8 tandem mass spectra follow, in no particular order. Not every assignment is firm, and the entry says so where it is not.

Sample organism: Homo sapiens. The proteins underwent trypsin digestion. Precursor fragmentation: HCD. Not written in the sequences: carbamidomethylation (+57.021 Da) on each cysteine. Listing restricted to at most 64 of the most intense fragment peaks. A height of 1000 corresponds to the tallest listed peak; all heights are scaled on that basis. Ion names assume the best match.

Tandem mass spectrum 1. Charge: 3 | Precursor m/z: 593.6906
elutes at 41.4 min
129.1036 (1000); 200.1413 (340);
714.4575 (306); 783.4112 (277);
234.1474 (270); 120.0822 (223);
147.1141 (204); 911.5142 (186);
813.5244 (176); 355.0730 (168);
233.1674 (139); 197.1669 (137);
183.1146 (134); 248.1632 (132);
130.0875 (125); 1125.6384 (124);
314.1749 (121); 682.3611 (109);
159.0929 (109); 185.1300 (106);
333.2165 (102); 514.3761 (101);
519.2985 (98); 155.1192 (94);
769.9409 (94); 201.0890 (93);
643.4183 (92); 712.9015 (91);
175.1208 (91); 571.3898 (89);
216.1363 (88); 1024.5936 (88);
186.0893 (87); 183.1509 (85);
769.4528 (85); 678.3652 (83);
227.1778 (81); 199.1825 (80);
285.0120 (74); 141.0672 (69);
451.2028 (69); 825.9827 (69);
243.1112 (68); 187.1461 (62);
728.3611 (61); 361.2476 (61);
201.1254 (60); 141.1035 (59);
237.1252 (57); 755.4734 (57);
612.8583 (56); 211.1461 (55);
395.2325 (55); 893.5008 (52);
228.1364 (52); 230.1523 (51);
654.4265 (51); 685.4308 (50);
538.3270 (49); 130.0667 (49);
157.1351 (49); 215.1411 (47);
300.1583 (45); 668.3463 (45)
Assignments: y1-H2O+ (129.1036); y1-NH3+ (130.0875); y1+ (147.1141); immonium W (159.0929); y2-H2O+ (216.1363); y2+ (234.1474); int(AEV) (300.1583); int(LAE) (314.1749); y3+ (333.2165); int(TYW) (451.2028); y4+ (519.2985); b5-NH3+ (538.3270); y10++ (612.8583); b6+ (654.4265); y5+ (682.3611); y12++ (712.9015); b7+ (755.4734); y6+ (783.4112); y14++ (825.9827); y7-H2O+ (893.5008); y7+ (911.5142); y8+ (1024.5936); y9+ (1125.6384)
Leading candidate: KLLAEVTLKTYWVSK
Posterior probability: 99%
Modified residues: none
Bond coverage: 12 of 14
Precursor neutral mass: 1778.050 Da

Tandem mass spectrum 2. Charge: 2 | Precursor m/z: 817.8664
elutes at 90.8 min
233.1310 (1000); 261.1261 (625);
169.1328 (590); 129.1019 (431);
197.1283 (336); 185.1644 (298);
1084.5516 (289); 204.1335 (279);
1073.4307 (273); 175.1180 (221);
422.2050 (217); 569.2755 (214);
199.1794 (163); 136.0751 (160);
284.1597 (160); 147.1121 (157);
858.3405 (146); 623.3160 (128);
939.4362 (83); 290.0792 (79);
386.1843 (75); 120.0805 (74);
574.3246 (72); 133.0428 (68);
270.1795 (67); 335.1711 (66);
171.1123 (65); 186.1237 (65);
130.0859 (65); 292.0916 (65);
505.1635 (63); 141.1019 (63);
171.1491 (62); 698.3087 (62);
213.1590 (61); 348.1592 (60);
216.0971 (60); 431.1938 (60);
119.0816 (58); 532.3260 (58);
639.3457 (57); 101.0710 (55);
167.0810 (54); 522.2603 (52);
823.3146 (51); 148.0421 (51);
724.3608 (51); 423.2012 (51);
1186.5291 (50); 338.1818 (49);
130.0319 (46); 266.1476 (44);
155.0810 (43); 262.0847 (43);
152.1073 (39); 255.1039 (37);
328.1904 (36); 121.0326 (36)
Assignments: immonium Q (101.0710); immonium F (120.0805); y1-H2O+ (129.1019); y1-NH3+ (130.0859); immonium C(cam) (133.0428); y1+ (147.1121); y2-H2O+ (186.1237); b2-CH4SO+ (197.1283); y2+ (204.1335); int(SQ) (216.0971); a2+ (233.1310); b2+ (261.1261); int(CE-CO) (262.0847); b3-CH4SO+ (284.1597); int(CE) (290.0792); y3+ (335.1711); b3+ (348.1592); y4+ (422.2050); b4-H2O+ (431.1938); y5+ (569.2755); y6+ (698.3087); y7+ (858.3405); y9+ (1073.4307); y10+ (1186.5291)
Leading candidate: M(ox)LSTLSQCEFSMGK
Posterior probability: 99%
Modified residues: oxidation on M1
Bond coverage: 11 of 13
Precursor neutral mass: 1633.718 Da

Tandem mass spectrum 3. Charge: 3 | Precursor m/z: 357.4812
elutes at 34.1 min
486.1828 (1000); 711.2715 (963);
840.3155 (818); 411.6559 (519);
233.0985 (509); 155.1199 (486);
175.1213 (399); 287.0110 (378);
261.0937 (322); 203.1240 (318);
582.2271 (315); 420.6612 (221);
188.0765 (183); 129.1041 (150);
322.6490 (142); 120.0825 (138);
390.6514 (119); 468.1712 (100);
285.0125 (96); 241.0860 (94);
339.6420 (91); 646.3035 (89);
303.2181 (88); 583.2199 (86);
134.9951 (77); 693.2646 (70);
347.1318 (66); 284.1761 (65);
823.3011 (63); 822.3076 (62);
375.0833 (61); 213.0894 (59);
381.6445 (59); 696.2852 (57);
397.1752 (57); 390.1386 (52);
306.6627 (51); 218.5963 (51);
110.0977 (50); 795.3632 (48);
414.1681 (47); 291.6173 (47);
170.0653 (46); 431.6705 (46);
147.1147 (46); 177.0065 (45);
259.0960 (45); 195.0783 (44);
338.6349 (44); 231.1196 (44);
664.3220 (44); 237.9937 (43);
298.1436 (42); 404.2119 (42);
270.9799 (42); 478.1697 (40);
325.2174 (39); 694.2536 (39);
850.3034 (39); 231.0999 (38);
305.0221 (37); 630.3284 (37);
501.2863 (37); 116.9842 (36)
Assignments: immonium F (120.0825); y1+ (175.1213)
Leading candidate: (ac)-GMEEFMER
Posterior probability: 40%
Could also be: something else (60%)
Precursor neutral mass: 1069.422 Da

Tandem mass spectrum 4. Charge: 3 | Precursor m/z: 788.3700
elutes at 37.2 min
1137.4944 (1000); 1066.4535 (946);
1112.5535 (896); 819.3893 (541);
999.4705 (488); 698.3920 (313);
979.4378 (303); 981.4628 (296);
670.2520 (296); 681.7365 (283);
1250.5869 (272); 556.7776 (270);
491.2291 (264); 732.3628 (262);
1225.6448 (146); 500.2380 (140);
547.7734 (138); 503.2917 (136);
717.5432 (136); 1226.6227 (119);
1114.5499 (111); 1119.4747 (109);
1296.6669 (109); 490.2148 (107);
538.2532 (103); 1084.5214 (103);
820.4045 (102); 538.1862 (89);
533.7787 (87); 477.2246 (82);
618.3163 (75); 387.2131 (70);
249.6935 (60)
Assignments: b3+ (387.2131); y8++ (490.2148); b9-H2O++ (491.2291); b9++ (500.2380); y4+ (503.2917); b10-H2O++ (547.7734); b10++ (556.7776); y5+ (618.3163); y6+ (732.3628); y7+ (819.3893); y8+ (979.4378); b9-H2O+ (981.4628); b9+ (999.4705); y9+ (1066.4535); b10+ (1112.5535); y10-H2O+ (1119.4747); y10+ (1137.4944); b11+ (1225.6448); y11+ (1250.5869); b12+ (1296.6669)
Leading candidate: MVRPNQDGTLIASCSNDQTVR at M+1
Posterior probability: 90%
Modified residues: only the fixed ones
Bond coverage: 10 of 20
Precursor neutral mass: 2362.088 Da (M+1 peak)

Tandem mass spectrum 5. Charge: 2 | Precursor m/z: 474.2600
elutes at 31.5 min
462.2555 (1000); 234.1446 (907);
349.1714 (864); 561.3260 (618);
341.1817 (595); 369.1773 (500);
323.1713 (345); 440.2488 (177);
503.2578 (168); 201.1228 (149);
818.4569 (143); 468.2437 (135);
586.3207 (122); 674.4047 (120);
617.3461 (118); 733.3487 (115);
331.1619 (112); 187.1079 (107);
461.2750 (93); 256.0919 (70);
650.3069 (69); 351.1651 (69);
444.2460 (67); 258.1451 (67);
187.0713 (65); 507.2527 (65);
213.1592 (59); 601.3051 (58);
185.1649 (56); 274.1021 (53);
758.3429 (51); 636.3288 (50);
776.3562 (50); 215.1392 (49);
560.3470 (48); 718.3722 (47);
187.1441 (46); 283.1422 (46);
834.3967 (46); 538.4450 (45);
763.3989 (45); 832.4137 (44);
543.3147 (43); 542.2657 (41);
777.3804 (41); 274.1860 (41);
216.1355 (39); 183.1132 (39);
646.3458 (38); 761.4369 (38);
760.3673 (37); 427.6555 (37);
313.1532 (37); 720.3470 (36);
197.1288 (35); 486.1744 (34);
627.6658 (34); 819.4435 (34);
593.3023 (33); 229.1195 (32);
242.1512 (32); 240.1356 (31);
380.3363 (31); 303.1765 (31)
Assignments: int(SL-H2O) (183.1132); int(LV-CO) (185.1649); b2+ (187.0713); int(SL) (201.1228); int(LV) (213.1592); y2-H2O+ (216.1355); int(IN(deam)) (229.1195); y2+ (234.1446); int(GSL-H2O) (240.1356); b3-H2O+ (256.0919); int(GSL) (258.1451); b3+ (274.1021); y3-H2O+ (331.1619); y3+ (349.1714); b4-H2O+ (369.1773); y4-H2O+ (444.2460); y4+ (462.2555); b5-H2O+ (468.2437); y5-H2O+ (543.3147); y5+ (561.3260); y6+ (674.4047); y7+ (761.4369); y8+ (818.4569)
Leading candidate: EGSLVIN(deam)SK
Posterior probability: 99%
Modified residues: deamidation on N7
Bond coverage: 7 of 8
Precursor neutral mass: 946.505 Da

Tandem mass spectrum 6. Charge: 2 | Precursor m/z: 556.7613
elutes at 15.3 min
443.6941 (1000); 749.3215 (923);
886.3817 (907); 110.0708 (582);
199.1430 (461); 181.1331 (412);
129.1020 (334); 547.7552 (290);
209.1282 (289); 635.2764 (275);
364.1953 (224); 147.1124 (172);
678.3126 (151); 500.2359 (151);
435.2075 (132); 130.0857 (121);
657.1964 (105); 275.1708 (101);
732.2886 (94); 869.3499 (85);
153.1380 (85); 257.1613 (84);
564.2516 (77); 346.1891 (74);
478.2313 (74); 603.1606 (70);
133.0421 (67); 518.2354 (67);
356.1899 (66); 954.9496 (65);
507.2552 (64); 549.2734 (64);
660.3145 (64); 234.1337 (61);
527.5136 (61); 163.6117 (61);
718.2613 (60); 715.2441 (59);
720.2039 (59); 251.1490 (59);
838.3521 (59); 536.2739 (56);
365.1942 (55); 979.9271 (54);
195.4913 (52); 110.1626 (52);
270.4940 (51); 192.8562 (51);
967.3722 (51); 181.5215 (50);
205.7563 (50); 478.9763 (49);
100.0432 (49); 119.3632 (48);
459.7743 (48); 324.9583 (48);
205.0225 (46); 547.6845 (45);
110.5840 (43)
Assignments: immonium H (110.0708); y1-H2O+ (129.1020); y1-NH3+ (130.0857); immonium C(cam) (133.0421); y1+ (147.1124); a2+ (199.1430); b2-H2O+ (209.1282); int(LH) (251.1490); y2-H2O+ (257.1613); y2+ (275.1708); b3-H2O+ (346.1891); b3+ (364.1953); int(LHN) (365.1942); y3+ (435.2075); y7++ (443.6941); y8++ (500.2359); p-H2O++ (547.7552); b5+ (549.2734); y4+ (564.2516); y5+ (635.2764); b6-H2O+ (660.3145); b6+ (678.3126); y6-NH3+ (732.2886); y6+ (749.3215); b7+ (838.3521); y7-NH3+ (869.3499); y7+ (886.3817)
Leading candidate: (ac)-ALHNAECQK
Posterior probability: 99%
Modified residues: acetylation on the N-terminus
Bond coverage: 8 of 8
Precursor neutral mass: 1111.508 Da

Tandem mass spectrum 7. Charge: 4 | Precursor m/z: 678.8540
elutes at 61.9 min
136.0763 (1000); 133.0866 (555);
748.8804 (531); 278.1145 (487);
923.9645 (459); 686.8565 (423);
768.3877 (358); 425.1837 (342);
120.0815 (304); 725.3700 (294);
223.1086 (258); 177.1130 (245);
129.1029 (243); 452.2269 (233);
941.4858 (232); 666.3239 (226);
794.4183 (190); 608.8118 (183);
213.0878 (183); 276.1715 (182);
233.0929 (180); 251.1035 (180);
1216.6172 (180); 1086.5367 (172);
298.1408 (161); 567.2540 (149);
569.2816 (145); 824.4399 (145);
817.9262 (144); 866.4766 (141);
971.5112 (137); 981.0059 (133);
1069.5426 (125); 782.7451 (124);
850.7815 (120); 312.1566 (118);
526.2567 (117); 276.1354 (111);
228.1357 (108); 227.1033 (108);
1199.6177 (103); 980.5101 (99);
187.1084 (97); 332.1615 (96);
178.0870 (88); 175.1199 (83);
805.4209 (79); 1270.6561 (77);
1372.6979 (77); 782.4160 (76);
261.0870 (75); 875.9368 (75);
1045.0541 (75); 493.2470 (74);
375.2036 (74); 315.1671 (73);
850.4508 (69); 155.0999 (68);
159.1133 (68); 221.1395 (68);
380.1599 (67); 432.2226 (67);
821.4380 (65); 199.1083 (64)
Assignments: immonium F (120.0815); immonium Y (136.0763); int(SV-CO) (159.1133); y1+ (175.1199); int(SV) (187.1084); int(PD) (213.0878); a2+ (223.1086); int(VQ) (228.1357); b2-H2O+ (233.0929); b2+ (251.1035); int(QF) (276.1354); int(FK) (276.1715); int(YN) (278.1145); int(PDV) (312.1566); int(SVQ) (315.1671); b3-H2O+ (332.1615); int(VQF) (375.2036); int(GVFQ) (432.2226); y3+ (452.2269); y4+ (567.2540); y9++ (608.8118); y5+ (666.3239); y11++ (686.8565); y12++ (768.3877); y6+ (794.4183); y13++ (817.9262); y20+++ (821.4380); y21+++ (850.4508); y21+++ isotope (850.7815); b7+ (866.4766); y15++ (923.9645); y7+ (941.4858); y16++ (980.5101); y16++ isotope (981.0059); y8+ (1069.5426); y9+ (1216.6172); y11+ (1372.6979)
Leading candidate: YSVQFKLPDVYGVFQFKVDYNR
Posterior probability: 99%
Modified residues: none
Bond coverage: 15 of 21
Precursor neutral mass: 2711.387 Da

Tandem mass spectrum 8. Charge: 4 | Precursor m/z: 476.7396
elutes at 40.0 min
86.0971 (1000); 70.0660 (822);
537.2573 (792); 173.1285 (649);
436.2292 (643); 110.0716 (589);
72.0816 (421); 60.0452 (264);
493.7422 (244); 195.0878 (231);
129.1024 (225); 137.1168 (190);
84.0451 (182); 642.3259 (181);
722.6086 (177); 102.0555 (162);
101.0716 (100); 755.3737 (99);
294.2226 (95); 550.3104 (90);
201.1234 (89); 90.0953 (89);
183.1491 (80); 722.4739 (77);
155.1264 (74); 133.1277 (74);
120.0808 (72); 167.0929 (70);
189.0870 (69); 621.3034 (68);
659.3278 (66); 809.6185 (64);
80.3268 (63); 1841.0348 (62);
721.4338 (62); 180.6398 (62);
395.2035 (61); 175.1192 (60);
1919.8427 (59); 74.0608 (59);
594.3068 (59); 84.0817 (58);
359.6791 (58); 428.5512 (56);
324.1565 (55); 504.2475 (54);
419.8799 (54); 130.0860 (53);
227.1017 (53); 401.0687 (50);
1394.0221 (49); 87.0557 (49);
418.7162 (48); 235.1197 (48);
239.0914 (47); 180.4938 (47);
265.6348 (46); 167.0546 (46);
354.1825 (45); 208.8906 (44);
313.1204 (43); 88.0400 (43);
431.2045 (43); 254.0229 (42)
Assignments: a1+ (60.0452); immonium P (70.0660); immonium E-H2O (84.0451); immonium L/I (86.0971); immonium N (87.0557); immonium Q (101.0716); immonium E (102.0555); immonium H (110.0716); int(GH-CO) (167.0929); a2+ (173.1285); y1+ (175.1192); int(GH) (195.0878); b2+ (201.1234); int(PE) (227.1017); int(HP) (235.1197); int(PEP) (324.1565); b7++ (359.6791); b4+ (395.2035); y12+++ (428.5512); y8++ (436.2292); y9++ (493.7422); y10++ (537.2573); b6+ (621.3034); y12++ (642.3259); y14++ (755.3737)
Leading candidate: SLGHPEPLSN(deam)GRPQGNSR
Posterior probability: 90%
Modified residues: deamidation on N10
Bond coverage: 8 of 17
Precursor neutral mass: 1902.929 Da